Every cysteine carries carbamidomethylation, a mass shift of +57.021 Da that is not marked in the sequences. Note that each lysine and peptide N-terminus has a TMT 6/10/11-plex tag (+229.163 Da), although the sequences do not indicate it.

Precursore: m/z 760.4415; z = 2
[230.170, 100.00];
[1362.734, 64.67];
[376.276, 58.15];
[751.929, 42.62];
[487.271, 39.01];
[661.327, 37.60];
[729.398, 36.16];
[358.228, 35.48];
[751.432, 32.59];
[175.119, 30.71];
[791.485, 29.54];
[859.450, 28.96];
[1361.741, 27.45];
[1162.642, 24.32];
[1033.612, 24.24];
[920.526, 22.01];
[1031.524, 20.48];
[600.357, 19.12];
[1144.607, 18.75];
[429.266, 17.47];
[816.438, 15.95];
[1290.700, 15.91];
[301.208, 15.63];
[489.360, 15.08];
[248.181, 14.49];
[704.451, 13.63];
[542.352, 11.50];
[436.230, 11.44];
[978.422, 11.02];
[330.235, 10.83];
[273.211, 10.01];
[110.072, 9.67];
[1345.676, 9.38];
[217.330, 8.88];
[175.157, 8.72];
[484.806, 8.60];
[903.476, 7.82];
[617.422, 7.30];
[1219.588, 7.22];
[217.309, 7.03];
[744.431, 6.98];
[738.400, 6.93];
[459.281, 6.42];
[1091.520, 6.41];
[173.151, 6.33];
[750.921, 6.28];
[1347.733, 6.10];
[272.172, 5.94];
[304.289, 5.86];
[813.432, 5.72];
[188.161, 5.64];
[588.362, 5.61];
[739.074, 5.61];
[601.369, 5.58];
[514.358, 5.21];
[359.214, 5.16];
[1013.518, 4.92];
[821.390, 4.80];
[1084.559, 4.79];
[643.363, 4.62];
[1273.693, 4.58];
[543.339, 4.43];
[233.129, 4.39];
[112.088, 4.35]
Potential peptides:
- QELESSQLK	99%
PTMs: only the fixed ones; Molecular formula: C60[13C]8H116N14[15N]2O22; Precursor mass error: +1.7 ppm; Explained intensity: 54%; Bond coverage: 8 of 8; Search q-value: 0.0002; Source protein: Golgin B1 (Golgb1, G3V6A8); Protein positions: 1350-1358
Marked peaks: 230.17 -> whole tag | 330.24 -> a1 | 358.23 -> b1 | 376.28 -> y1 | 459.28 -> a2 | 487.27 -> b2 | 489.36 -> y2 | 600.36 -> b3 | 617.42 -> y3 | 704.45 -> y4 | 729.40 -> b4 | 751.43 -> p-18^2 | 751.93 -> p-17^2 | 791.49 -> y5 | 816.44 -> b5 | 920.53 -> y6 | 1013.52 -> b7-18 | 1031.52 -> b7 | 1033.61 -> y7 | 1144.61 -> b8 | 1162.64 -> y8

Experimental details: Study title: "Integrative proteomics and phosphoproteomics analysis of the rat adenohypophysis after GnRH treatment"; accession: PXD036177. Derived from Rattus norvegicus. The protease used was trypsin. Mass spectrometer: Q Exactive HF. Fragmentation method: HCD.